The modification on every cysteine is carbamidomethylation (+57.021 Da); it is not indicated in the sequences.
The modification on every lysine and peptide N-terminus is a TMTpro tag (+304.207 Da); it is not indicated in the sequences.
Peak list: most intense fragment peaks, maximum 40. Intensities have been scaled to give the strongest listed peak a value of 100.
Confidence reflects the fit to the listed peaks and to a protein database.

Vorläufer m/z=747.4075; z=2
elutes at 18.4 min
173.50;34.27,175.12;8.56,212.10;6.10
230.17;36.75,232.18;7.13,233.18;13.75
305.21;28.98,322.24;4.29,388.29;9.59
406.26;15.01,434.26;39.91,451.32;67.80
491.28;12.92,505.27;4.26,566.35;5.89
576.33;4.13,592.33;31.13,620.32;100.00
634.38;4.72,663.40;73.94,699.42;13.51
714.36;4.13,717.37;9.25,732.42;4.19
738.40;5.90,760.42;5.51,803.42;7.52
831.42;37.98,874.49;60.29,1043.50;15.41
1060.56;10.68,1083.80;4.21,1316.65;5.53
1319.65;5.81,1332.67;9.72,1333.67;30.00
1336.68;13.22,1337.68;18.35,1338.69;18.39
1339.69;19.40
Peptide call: EGEPNPDK
Match confidence: 0.99
Molecular formula: C52[13C]14H106N12[15N]4O22 | Explained intensity: 66% | Bonds covered: 7 of 7 | Observed mass: 1492.800 Da
Annotation:
- y1, 451.32
- y2, 566.35
- y3, 663.40
- y5, 874.49
- y7, 1060.56
- b1, 434.26
- b2, 491.28
- b3, 620.32
- b4, 717.37
- b5, 831.42
- b7, 1043.50
- y4-NH3, 760.42
- a1, 406.26
- a3, 592.33
- a5, 803.42
- precursor-H2O 2+, 738.40
- int(PN), 212.10
- whole tag, 305.21

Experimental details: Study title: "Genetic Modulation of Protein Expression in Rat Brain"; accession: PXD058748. Sampled organism(s): Rattus norvegicus. Recorded for this sample: material: whole brain. Cleavage enzyme: trypsin. Acquired on Orbitrap Fusion with HCD.